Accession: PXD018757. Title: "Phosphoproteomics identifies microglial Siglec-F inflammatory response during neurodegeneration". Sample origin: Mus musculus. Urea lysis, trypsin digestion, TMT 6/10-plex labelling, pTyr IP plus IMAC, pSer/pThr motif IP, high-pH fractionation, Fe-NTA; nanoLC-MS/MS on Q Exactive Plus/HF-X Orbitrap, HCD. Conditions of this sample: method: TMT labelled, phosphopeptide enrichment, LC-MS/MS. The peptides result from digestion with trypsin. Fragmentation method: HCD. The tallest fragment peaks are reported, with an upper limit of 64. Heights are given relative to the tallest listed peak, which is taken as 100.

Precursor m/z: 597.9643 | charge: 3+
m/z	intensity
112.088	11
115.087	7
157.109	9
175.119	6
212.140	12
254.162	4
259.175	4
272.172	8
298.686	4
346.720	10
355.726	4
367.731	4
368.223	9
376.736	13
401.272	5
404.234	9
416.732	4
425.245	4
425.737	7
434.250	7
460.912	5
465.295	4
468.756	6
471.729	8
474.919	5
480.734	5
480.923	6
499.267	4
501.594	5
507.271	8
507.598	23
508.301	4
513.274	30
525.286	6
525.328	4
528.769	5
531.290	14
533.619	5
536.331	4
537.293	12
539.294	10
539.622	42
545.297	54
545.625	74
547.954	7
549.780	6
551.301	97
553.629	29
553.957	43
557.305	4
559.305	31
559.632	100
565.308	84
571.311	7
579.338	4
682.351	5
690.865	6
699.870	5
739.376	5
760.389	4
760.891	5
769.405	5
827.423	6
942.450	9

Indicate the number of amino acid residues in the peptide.
Residue count: 13.

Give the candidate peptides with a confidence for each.
[TMT6plex]-GRGS[Phospho]EEDRAPRPR, secure, 99%

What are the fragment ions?
175.119 [y1], 272.172 [y2], 525.328 [y4], 298.686 [y5^2], 376.736 [y6^2], 434.250 [y7^2], 157.109 [y1-H2O], 254.162 [y2-H2O], 508.301 [y4-NH3], 579.338 [y5-NH3], 368.223 [y6-NH3^2], 425.245 [y7-H2O^2], 425.737 [y7-NH3^2], 827.423 [b6-H3PO4], 942.450 [b7-H3PO4], 471.729 [b7-H3PO4^2], 549.780 [b8-H3PO4^2], 565.308 [p-H3PO4^3], 112.088 [Imm-R-NH3]

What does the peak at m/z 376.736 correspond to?
The peak at m/z 376.736 comes from y6^2, that is, the last 6 residues (RAPRPR), charge 2+.

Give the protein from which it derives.
Secretogranin-1 (Chgb, P16014), residues 362 to 374.

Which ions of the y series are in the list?
y1, y2, y4, y5, y6 and y7.